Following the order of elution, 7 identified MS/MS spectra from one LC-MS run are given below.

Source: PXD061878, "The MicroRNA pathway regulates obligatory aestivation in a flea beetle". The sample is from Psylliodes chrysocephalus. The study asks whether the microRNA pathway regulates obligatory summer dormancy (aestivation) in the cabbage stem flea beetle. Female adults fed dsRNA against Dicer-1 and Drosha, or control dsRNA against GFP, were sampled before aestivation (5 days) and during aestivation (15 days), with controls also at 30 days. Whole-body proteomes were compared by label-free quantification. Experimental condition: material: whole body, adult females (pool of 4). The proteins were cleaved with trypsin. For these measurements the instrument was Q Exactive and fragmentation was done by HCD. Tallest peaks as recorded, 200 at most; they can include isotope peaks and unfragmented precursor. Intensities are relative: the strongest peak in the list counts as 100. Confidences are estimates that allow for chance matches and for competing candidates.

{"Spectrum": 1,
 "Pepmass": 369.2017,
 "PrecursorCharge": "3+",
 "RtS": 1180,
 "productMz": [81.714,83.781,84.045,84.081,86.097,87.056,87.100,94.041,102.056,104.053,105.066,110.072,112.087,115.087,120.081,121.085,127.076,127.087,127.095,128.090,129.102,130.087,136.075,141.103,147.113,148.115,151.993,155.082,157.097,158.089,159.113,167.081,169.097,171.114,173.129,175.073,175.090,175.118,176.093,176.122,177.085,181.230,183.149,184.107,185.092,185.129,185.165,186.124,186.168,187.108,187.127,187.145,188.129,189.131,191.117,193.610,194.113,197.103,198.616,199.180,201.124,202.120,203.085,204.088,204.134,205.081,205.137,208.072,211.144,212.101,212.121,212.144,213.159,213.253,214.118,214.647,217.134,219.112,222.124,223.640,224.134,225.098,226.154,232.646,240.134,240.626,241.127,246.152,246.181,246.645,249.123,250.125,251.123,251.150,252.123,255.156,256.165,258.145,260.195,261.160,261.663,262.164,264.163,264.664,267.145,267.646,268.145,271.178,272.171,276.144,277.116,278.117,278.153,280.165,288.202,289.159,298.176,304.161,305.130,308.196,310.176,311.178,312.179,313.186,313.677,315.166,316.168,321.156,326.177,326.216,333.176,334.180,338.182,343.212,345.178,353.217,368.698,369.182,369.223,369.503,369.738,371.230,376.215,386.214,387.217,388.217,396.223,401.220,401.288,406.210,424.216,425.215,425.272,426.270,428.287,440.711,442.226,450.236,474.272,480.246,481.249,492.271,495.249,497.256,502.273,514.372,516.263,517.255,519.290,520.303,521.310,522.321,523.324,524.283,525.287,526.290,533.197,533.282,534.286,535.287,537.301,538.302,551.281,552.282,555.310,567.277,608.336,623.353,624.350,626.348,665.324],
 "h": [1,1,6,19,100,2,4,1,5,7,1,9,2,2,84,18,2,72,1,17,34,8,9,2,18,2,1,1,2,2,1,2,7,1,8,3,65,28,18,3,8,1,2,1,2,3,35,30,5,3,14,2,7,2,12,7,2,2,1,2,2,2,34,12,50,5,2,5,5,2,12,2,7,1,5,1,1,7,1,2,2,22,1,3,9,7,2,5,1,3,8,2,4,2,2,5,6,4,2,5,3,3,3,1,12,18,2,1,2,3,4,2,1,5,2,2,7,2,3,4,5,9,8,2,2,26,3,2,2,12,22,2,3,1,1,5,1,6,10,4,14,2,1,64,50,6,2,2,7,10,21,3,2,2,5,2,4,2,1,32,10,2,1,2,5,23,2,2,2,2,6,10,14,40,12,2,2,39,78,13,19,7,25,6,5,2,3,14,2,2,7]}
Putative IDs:
* EKPSLAFEGK	99%
Fragment matches: 84.045 immonium E-H2O | 84.081 immonium K-NH3 | 86.097 immonium L/I | 87.100 immonium L/I M+1 | 102.056 a1+ | 120.081 immonium F | 121.085 immonium F M+1 | 129.102 y1-H2O+ | 130.087 y1-NH3+ | 147.113 y1+ | 148.115 y1+ M+1 | 158.089 y3-H2O++ | 169.097 b3-H2O++ | 186.124 y2-H2O+ | 187.108 y2-NH3+ | 204.134 y2+ | 205.137 y2+ M+1 | 240.134 b2-H2O+ | 240.626 y4++ | 241.127 y4++ M+1 | 258.145 b2+ | 276.144 y5++ | 280.165 int(PSL-H2O) | 298.176 int(PSL) | 313.186 int(KPS) | 313.677 b6++ | 315.166 y3-H2O+ | 316.168 y3-H2O+ M+1 | 333.176 y3+ | 334.180 y3+ M+1 | 424.216 b4-H2O+ | 425.215 b4-H2O+ M+1 | 426.270 int(KPSL) | 442.226 b4+ | 480.246 y4+ | 481.249 y4+ M+1 | 537.301 b5-H2O+ | 538.302 b5-H2O+ M+1 | 551.281 y5+ | 552.282 y5+ M+1 | 555.310 b5+ | 608.336 b6-H2O+ | 626.348 b6+

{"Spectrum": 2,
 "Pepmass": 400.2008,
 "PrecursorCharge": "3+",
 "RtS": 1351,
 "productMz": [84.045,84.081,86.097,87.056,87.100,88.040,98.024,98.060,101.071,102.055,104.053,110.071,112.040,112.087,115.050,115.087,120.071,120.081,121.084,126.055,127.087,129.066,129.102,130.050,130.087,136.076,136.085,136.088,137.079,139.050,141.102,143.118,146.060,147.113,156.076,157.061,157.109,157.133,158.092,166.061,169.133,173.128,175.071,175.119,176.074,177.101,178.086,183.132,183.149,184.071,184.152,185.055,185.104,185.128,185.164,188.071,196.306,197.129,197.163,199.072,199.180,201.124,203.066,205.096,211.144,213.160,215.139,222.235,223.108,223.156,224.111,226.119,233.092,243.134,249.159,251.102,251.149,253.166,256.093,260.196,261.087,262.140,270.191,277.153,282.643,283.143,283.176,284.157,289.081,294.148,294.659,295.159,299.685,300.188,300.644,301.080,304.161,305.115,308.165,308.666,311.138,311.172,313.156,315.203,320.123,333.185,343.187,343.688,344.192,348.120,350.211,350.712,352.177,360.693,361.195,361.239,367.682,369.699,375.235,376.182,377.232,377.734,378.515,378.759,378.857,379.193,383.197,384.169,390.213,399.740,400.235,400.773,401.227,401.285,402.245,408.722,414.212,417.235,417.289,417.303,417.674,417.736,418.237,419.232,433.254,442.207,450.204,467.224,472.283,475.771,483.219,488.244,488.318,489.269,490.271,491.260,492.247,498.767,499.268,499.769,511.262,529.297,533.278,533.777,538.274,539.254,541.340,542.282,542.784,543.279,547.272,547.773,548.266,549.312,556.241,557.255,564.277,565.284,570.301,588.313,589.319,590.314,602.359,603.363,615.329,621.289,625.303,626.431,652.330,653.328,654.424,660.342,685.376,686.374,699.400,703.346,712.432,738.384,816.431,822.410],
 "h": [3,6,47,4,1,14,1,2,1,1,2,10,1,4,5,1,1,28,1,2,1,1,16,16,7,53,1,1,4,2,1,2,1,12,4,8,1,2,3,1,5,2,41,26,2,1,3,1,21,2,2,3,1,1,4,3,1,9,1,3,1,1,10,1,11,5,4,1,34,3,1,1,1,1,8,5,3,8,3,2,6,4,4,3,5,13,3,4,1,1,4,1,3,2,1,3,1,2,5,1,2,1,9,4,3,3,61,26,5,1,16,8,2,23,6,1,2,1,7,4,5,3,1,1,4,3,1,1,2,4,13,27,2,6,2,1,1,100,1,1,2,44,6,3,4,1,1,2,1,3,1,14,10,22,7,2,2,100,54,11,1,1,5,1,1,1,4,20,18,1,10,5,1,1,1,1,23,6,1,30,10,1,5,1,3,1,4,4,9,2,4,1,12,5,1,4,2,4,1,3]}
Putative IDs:
* DSYLRPYER	99%
Fragment matches: 84.045 immonium E-H2O | 86.097 immonium L/I | 87.100 immonium L/I M+1 | 88.040 a1+ | 102.055 immonium E | 112.087 immonium R-NH3 | 136.076 immonium Y | 137.079 immonium Y M+1 | 157.109 y1-H2O+ | 158.092 y1-NH3+ | 175.071 a2+ | 175.119 y1+ | 176.074 a2+ M+1 | 185.055 b2-H2O+ | 203.066 b2+ | 223.108 int(SY-CO) | 224.111 int(SY-CO) M+1 | 233.092 int(SY-H2O) | 249.159 int(YL-CO) | 251.102 int(SY) | 270.191 int(LR) | 277.153 int(YL) | 282.643 y4++ | 304.161 y2+ | 348.120 b3-H2O+ | 352.177 y5-NH3++ | 360.693 y5++ | 361.195 y5++ M+1 | 408.722 y6-NH3++ | 417.235 y6++ | 433.254 int(YLR) | 467.224 y3+ | 498.767 y7++ | 499.268 y7++ M+1 | 499.769 y7++ M+2 | 533.278 y8-H2O++ | 533.777 y8-H2O++ M+1 | 542.282 y8++ | 542.784 y8++ M+1 | 564.277 y4+ | 565.284 y4+ M+1 | 703.346 y5-NH3+ | 816.431 y6-NH3+

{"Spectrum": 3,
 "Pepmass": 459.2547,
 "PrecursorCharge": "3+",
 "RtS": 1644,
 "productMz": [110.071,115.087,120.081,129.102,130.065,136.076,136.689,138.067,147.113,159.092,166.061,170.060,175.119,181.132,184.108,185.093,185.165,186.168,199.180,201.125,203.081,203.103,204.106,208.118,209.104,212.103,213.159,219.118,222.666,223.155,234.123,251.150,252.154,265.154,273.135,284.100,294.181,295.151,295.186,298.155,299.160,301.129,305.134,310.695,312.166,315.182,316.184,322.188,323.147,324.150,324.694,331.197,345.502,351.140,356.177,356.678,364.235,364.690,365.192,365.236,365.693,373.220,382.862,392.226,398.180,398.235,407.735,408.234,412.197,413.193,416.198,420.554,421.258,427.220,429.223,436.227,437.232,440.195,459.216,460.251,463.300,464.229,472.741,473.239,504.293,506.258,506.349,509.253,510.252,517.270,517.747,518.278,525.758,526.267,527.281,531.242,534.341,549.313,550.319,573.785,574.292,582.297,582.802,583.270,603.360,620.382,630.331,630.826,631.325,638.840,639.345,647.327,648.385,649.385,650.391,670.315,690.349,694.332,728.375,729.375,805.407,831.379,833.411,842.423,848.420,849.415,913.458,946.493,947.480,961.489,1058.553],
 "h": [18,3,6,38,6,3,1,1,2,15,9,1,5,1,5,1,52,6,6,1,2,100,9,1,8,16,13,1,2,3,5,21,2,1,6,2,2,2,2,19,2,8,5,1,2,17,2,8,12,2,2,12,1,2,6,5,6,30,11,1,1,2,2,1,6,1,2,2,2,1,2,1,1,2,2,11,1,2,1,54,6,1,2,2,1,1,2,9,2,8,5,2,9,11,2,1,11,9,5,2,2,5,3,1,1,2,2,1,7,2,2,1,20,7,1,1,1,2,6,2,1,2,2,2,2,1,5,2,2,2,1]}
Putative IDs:
* VLIHANPNWKPS	99%
Fragment matches: 110.071 immonium H | 159.092 immonium W | 184.108 int(NP-CO) | 185.093 y2-H2O+ | 185.165 a2+ | 186.168 a2+ M+1 | 203.103 y2+ | 204.106 y2+ M+1 | 209.104 int(HA) | 212.103 int(NP) | 213.159 b2+ | 223.155 int(IH-CO) | 251.150 int(IH) | 252.154 int(IH) M+1 | 273.135 int(NW-CO) | 301.129 int(NW) | 315.182 int(WK) | 316.184 int(WK) M+1 | 322.188 int(IHA) | 323.147 int(HAN) | 324.150 int(HAN) M+1 | 324.694 b6++ | 331.197 y3+ | 356.177 y6-NH3++ | 356.678 y6-NH3++ M+1 | 364.235 int(LIH) | 364.690 y6++ | 365.192 y6++ M+1 | 365.236 int(LIH) M+1 | 365.693 y6++ M+2 | 373.220 b7++ | 398.180 int(PNW) | 413.193 y7-NH3++ | 429.223 int(NWK) | 436.227 int(IHAN) | 437.232 int(IHAN) M+1 | 463.300 b4+ | 517.270 y4+ | 518.278 y4+ M+1 | 525.758 y9++ | 534.341 b5+ | 573.785 y10-NH3++ | 574.292 y10-NH3++ M+1 | 582.297 y10++ | 582.802 y10++ M+1 | 630.331 y11-NH3++ | 631.325 y5+ | 638.840 y11++ | 639.345 y11++ M+1 | 648.385 b6+ | 649.385 b6+ M+1 | 650.391 b6+ M+2 | 728.375 y6+ | 729.375 y6+ M+1 | 842.423 y7+ | 913.458 y8+

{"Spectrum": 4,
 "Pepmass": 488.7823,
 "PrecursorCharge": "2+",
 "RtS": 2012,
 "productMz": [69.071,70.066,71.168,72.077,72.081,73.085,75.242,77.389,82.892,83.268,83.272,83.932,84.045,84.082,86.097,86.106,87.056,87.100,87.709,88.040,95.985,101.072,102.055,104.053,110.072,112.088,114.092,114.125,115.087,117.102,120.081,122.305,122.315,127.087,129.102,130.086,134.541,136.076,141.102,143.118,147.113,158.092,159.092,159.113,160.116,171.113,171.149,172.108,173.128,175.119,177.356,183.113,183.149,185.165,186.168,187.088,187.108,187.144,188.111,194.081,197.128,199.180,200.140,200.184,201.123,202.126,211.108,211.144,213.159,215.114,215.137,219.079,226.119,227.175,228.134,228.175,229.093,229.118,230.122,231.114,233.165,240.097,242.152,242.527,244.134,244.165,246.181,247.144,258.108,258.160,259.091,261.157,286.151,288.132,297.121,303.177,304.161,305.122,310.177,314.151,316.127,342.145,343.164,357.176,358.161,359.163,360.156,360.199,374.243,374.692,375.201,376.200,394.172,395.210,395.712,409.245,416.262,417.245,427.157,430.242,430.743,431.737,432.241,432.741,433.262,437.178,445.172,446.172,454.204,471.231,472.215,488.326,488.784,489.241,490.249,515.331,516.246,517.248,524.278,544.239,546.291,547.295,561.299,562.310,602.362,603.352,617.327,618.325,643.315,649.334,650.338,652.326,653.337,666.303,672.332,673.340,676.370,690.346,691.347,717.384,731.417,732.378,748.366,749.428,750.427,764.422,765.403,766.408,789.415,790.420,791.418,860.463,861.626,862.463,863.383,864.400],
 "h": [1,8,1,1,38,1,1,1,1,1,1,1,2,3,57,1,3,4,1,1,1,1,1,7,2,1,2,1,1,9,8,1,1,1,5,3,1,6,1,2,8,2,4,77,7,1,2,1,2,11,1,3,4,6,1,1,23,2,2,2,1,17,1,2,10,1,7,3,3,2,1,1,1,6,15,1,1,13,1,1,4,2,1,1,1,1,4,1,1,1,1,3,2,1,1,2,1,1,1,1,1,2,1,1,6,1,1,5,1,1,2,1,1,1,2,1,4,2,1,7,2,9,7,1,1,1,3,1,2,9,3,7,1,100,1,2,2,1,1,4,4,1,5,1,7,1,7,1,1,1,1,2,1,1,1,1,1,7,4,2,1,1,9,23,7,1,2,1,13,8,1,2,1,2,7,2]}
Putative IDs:
* VQFSVLQR	99%
Fragment matches: 72.081 immonium V | 73.085 immonium V M+1 | 84.045 immonium Q-NH3 | 86.097 immonium L/I | 87.100 immonium L/I M+1 | 101.072 immonium Q | 112.088 immonium R-NH3 | 120.081 immonium F | 158.092 y1-NH3+ | 175.119 y1+ | 200.140 a2+ | 211.108 b2-NH3+ | 228.134 b2+ | 286.151 y2-NH3+ | 303.177 y2+ | 375.201 b3+ | 416.262 y3+ | 430.242 y7-H2O++ | 430.743 y7-H2O++ M+1 | 488.784 precursor++ | 515.331 y4+ | 561.299 b5+ | 602.362 y5+ | 731.417 y6-H2O+ | 749.428 y6+ | 750.427 y6+ M+1 | 860.463 y7-NH3+

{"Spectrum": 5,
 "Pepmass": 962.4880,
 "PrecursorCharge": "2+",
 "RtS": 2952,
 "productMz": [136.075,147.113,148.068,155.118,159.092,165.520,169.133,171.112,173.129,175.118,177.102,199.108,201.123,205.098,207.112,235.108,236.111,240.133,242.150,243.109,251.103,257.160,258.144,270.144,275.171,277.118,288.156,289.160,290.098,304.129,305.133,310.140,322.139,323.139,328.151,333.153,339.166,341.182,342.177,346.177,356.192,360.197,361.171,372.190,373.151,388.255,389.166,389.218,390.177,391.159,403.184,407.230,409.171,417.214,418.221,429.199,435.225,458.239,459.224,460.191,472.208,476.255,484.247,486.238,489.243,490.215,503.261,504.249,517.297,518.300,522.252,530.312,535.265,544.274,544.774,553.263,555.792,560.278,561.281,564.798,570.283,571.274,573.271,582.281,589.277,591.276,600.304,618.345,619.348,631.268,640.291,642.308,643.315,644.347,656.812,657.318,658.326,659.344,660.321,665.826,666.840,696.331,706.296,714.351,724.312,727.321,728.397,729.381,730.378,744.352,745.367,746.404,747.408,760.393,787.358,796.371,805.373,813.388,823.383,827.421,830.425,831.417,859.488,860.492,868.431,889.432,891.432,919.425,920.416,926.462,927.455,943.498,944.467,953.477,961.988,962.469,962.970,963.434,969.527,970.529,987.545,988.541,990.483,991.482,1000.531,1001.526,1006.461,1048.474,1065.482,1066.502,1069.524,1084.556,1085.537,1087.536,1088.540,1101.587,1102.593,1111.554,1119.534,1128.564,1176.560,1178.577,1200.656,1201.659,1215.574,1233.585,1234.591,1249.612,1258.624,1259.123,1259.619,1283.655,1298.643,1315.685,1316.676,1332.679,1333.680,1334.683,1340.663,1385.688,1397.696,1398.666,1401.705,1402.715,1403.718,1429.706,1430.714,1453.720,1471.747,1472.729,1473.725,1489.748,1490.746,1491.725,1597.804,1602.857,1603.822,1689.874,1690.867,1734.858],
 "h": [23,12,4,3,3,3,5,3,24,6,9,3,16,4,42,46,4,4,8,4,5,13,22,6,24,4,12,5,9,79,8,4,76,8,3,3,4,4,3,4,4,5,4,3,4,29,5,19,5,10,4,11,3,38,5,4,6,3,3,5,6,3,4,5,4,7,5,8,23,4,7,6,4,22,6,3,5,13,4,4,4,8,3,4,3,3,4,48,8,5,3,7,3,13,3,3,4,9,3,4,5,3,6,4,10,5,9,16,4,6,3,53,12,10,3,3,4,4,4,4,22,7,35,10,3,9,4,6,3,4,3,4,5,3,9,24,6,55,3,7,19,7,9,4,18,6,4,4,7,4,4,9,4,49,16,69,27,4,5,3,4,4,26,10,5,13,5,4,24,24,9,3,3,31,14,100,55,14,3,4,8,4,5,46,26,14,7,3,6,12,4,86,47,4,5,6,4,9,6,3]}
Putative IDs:
* AYSISSDVNQIQTEIQK	99%
Fragment matches: 136.075 immonium Y | 147.113 y1+ | 173.129 int(SI-CO) | 201.123 int(SI) | 207.112 a2+ | 235.108 b2+ | 236.111 b2+ M+1 | 242.150 int(QI) | 243.109 int(NQ) | 251.103 int(YS) | 257.160 y2-H2O+ | 258.144 y2-NH3+ | 270.144 int(SIS-H2O) | 275.171 y2+ | 288.156 int(SIS) | 289.160 int(SIS) M+1 | 290.098 int(SSD) | 304.129 b3-H2O+ | 305.133 b3-H2O+ M+1 | 322.139 b3+ | 323.139 b3+ M+1 | 342.177 int(VNQ) | 356.192 int(NQI) | 388.255 y3+ | 389.166 int(SSDV) | 403.184 int(ISSD) | 407.230 a4+ | 417.214 b4-H2O+ | 418.221 b4-H2O+ M+1 | 435.225 b4+ | 484.247 int(NQIQ) | 504.249 b5-H2O+ | 517.297 y4+ | 518.300 y4+ M+1 | 522.252 b5+ | 591.276 b6-H2O+ | 618.345 y5+ | 619.348 y5+ M+1 | 724.312 b7+ | 728.397 y6-H2O+ | 729.381 y6-NH3+ | 730.378 y6-NH3+ M+1 | 746.404 y6+ | 747.408 y6+ M+1 | 805.373 b8-H2O+ | 823.383 b8+ | 859.488 y7+ | 860.492 y7+ M+1 | 953.477 precursor-H2O++ | 969.527 y8-H2O+ | 987.545 y8+ | 988.541 y8+ M+1 | 1065.482 b10+ | 1084.556 y9-NH3+ | 1101.587 y9+ | 1102.593 y9+ M+1 | 1178.577 b11+ | 1200.656 y10+ | 1201.659 y10+ M+1 | 1315.685 y11+ | 1385.688 y12-NH3+ | 1402.715 y12+ | 1403.718 y12+ M+1 | 1471.747 y13-H2O+ | 1472.729 y13-NH3+ | 1473.725 y13-NH3+ M+1 | 1489.748 y13+ | 1490.746 y13+ M+1 | 1689.874 y15+ | 1690.867 y15+ M+1

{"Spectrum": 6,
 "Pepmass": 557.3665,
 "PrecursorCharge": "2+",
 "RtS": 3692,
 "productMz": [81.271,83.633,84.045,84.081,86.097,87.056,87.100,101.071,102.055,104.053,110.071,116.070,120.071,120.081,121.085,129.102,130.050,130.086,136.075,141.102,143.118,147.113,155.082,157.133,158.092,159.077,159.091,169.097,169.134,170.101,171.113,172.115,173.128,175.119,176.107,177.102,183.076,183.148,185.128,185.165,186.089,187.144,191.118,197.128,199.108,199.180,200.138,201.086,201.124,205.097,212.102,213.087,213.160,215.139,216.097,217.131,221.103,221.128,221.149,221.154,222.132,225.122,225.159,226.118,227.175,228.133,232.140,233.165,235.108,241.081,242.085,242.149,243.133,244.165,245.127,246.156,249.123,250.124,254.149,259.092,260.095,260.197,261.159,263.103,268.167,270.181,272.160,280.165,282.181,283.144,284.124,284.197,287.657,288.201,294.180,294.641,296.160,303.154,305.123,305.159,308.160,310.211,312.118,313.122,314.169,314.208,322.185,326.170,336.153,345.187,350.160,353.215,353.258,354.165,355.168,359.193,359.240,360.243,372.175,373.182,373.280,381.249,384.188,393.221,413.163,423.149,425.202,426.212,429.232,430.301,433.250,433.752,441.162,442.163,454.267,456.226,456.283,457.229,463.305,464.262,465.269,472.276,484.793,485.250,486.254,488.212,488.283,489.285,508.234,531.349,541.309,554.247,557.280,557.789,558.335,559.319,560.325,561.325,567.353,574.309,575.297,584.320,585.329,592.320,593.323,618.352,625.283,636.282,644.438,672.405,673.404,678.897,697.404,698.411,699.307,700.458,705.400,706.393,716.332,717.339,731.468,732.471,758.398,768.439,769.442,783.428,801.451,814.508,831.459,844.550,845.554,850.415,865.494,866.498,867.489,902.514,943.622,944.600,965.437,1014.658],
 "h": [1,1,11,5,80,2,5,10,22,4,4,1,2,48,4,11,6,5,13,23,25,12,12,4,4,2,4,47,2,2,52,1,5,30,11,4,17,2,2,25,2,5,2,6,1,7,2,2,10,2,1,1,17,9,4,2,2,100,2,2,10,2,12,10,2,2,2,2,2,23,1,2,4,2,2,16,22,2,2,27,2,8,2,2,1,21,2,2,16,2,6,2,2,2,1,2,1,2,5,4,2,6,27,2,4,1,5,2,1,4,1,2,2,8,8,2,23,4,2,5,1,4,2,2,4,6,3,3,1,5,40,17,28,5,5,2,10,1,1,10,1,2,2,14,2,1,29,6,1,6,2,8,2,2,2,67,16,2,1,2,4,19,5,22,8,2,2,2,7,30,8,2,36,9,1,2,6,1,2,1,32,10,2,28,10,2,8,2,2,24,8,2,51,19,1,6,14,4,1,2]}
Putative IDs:
* VAVLSLTGIIK	99%
Fragment matches: 84.081 immonium K-NH3 | 86.097 immonium L/I | 87.100 immonium L/I M+1 | 129.102 y1-H2O+ | 130.086 y1-NH3+ | 143.118 a2+ | 147.113 y1+ | 171.113 b2+ | 172.115 b2+ M+1 | 260.197 y2+ | 270.181 b3+ | 314.208 y6-NH3++ | 373.280 y3+ | 430.301 y4+ | 463.305 y9-H2O++ | 531.349 y5+ | 644.438 y6+ | 731.468 y7+ | 732.471 y7+ M+1 | 844.550 y8+ | 845.554 y8+ M+1 | 943.622 y9+ | 1014.658 y10+
Likely also present: TFPALVYFR (2+, m/z 557.31): 175.119 y1+ | 249.123 b2+ | 322.185 y2+ | 485.250 y3+ | 584.320 y4+ | 697.404 y5+ | 768.439 y6+ | 865.494 y7+

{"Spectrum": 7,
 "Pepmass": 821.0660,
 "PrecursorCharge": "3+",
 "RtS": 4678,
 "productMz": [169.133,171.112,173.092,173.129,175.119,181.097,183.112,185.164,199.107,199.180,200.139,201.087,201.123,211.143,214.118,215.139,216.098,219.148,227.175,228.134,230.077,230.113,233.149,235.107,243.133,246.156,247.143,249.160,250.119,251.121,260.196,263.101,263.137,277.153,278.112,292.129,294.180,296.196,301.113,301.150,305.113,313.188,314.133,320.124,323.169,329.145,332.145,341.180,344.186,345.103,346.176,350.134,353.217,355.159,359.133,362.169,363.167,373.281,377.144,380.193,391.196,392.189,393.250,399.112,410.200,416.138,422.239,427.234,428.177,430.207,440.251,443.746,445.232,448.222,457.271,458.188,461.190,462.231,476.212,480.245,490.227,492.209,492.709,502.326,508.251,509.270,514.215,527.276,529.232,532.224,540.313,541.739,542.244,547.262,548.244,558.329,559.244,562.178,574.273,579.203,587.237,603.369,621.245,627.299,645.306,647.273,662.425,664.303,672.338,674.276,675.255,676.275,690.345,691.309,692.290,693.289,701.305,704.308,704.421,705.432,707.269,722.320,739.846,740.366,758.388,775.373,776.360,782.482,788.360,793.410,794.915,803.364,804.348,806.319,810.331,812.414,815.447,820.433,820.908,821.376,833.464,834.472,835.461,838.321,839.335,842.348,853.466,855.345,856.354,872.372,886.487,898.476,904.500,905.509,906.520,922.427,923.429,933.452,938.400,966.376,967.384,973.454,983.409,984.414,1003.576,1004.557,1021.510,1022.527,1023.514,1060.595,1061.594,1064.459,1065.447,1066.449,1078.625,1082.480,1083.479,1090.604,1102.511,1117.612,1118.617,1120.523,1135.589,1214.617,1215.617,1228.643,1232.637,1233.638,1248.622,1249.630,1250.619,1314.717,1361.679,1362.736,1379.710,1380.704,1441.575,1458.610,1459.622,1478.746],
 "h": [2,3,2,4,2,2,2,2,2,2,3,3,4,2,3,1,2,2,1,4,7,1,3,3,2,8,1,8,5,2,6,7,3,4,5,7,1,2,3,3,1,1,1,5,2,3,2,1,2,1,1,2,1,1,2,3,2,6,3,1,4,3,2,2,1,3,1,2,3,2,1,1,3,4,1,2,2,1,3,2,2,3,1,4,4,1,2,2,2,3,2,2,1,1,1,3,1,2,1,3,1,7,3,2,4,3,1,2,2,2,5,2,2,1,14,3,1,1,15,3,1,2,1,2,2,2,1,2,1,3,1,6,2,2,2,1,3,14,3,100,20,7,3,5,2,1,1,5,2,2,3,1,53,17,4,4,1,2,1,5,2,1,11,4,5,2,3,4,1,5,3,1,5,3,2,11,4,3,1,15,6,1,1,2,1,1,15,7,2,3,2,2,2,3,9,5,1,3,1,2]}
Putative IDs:
* YLDNDAYQVFDGGVAETTELLK	99%
Fragment matches: 171.112 int(VA) | 173.092 int(AE-CO) | 199.180 int(LL-CO) | 200.139 int(QV-CO) | 201.087 int(AE) | 214.118 int(GGV) | 215.139 int(EL-CO) | 219.148 int(VF-CO) | 227.175 int(LL) | 228.134 int(QV) | 230.077 int(DN) | 235.107 int(AY) | 243.133 int(EL) | 247.143 int(VF) | 249.160 a2+ | 260.196 y2+ | 263.101 int(FD) | 277.153 b2+ | 292.129 int(YQ) | 301.113 int(NDA) | 314.133 int(ETT-H2O) | 320.124 int(FDG) | 329.145 int(DGGV) | 332.145 int(ETT) | 345.103 int(DND) | 350.134 int(DAY) | 362.169 int(VFD) | 363.167 int(AYQ) | 373.281 y3+ | 377.144 int(FDGG) | 391.196 int(YQV) | 392.189 b3+ | 416.138 int(DNDA) | 443.746 y8-H2O++ | 445.232 int(TTEL) | 458.188 int(LDND) | 461.190 int(ETTE) | 490.227 int(QVFD) | 502.326 y4+ | 603.369 y5+ | 621.245 b5+ | 674.276 b6-H2O+ | 675.255 b6-NH3+ | 690.345 y13++ | 692.290 b6+ | 693.289 b6+ M+1 | 704.421 y6+ | 794.915 y15-H2O++ | 815.447 y7-H2O+ | 833.464 y7+ | 834.472 y7+ M+1 | 838.321 b7-NH3+ | 855.345 b7+ | 856.354 b7+ M+1 | 886.487 y8-H2O+ | 904.500 y8+ | 905.509 y8+ M+1 | 906.520 y8+ M+2 | 966.376 b8-NH3+ | 967.384 b8-NH3+ M+1 | 983.409 b8+ | 984.414 b8+ M+1 | 1003.576 y9+ | 1060.595 y10+ | 1061.594 y10+ M+1 | 1064.459 b9-H2O+ | 1065.447 b9-NH3+ | 1066.449 b9-NH3+ M+1 | 1082.480 b9+ | 1083.479 b9+ M+1 | 1117.612 y11+ | 1118.617 y11+ M+1 | 1214.617 y12-H2O+ | 1215.617 y12-H2O+ M+1 | 1232.637 y12+ | 1233.638 y12+ M+1 | 1361.679 y13-H2O+ | 1379.710 y13+ | 1380.704 y13+ M+1 | 1441.575 b13-NH3+ | 1458.610 b13+ | 1459.622 b13+ M+1